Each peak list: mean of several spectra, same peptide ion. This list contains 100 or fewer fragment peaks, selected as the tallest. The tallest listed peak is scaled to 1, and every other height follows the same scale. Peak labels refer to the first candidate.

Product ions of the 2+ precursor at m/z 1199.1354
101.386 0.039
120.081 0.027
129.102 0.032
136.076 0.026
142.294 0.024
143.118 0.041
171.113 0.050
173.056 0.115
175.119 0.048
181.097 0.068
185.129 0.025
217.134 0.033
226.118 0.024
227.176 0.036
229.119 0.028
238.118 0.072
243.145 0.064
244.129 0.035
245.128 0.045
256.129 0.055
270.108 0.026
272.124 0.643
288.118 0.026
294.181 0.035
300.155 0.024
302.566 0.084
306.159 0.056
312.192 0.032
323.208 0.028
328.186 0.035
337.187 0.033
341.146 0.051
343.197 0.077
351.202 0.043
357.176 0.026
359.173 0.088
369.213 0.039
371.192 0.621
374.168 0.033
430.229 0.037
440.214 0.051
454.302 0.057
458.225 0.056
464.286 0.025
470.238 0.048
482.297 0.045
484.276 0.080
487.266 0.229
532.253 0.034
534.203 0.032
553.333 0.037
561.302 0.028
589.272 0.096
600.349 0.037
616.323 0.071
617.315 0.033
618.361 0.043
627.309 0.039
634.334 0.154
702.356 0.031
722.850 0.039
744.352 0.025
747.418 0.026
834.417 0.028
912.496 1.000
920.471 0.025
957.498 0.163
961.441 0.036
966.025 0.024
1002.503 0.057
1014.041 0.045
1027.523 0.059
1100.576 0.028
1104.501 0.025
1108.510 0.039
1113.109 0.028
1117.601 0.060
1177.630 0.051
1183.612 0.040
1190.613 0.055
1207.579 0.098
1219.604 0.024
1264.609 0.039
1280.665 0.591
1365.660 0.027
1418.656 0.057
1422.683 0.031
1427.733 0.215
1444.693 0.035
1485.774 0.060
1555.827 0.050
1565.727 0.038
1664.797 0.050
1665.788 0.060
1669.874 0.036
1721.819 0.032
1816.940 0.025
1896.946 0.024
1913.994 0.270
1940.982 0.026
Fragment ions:
175.119  y1 +R
306.159  y2 +M
532.253  y4 +PE
589.272  y5 +G
702.356  y6 +L
912.496  y8 +PL
1027.523  y9 +D
1183.612  y11 +GV
1280.665  y12 +P
1427.733  y13 +F
1555.827  y14 +K
1669.874  y15 +N
1816.940  y16 +F
1913.994  y17 +P
957.498  y17++
1014.041  y18++ +L
1113.109  y20++ +VV
173.056  b1 +[Carbamyl]-E
272.124  b2 +V
371.192  b3 +V
484.276  b4 +L
1117.601  b9
1485.774  b13
1100.576  b9-NH3
244.129  a2
343.197  a3
1190.613  prec-NH3++
143.118  internal-LG-CO
171.113  internal-LG
217.134  internal-PF-CO
227.176  internal-LL
243.145  internal-NK
245.128  internal-PF
359.173  internal-PFN
487.266  internal-PFNK
634.334  internal-PFNKF
120.081  immonium F
Candidate sequences: {"[Carbamyl]-EVVLPFNKFPGVDPLLGPEMR": "99%"}
Elemental formula: C111H173N27O30S
Share of listed intensity explained: 68%
Bond coverage: 17 of 20
Protein's organism: Escherichia coli

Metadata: The sample was sourced from Escherichia coli. Tandem mass spectra were obtained by HCD.